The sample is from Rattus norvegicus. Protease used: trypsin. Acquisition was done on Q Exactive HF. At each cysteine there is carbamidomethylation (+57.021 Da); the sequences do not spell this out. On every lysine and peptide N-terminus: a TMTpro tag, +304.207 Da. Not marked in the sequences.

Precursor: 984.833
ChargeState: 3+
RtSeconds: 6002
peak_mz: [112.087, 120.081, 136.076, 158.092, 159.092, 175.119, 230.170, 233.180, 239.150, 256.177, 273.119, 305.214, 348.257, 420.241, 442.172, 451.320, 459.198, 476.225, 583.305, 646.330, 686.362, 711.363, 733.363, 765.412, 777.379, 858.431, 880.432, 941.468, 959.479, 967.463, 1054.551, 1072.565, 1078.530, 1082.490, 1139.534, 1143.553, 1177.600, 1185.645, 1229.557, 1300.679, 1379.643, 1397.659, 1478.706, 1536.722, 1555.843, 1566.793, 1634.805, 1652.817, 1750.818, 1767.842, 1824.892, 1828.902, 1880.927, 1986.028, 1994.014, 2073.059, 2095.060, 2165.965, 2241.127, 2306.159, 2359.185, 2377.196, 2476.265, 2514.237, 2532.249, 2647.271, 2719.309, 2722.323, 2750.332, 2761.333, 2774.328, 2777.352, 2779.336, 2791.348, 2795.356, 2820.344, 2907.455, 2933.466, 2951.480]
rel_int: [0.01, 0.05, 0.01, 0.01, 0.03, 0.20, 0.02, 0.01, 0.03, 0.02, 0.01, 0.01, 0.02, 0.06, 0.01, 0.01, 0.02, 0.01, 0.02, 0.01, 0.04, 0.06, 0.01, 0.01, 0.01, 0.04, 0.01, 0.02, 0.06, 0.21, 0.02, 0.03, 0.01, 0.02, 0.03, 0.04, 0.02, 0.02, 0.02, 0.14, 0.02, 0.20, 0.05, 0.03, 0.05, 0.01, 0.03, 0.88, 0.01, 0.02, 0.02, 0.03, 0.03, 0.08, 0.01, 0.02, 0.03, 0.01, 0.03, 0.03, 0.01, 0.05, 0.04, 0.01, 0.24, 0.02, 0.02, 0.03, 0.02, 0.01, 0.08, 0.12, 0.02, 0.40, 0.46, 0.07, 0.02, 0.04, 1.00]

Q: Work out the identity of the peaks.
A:
175.119,y1 +R
476.225,y3 +WD
646.330,y5 +AV
733.363,y6 +S
880.432,y7 +F
967.463,y8 +S
1082.490,y9 +D
1229.557,y10 +F
1397.659,y12 +PA
777.379,y13²⁺ +R
1652.817,y14 +V
1767.842,y15 +D
1880.927,y16 +L
1994.014,y17 +I
2095.060,y18 +T
420.241,b1 +D
583.305,b2 +Y
711.363,b3 +Q
858.431,b4 +F
959.479,b5 +T
1072.565,b6 +I
1185.645,b7 +L
1300.679,b8 +D
1555.843,b10 +VR
1986.028,b14
2073.059,b15 +S
158.092,y1-NH3
273.119,y2-NH3
459.198,y3-NH3
1379.643,y12-H2O
1536.722,y13-NH3
1634.805,y14-H2O
1750.818,y15-NH3
941.468,b5-H2O
1054.551,b6-H2O
2761.333,b21-NH3
256.177,int. VR
112.087,imm. R-NH3
120.081,imm. F
136.076,imm. Y
159.092,imm. W
305.214,whole tag

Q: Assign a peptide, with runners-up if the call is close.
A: DYQFTILDVRPAFDSFSAVWDR
ID confidence: almost certain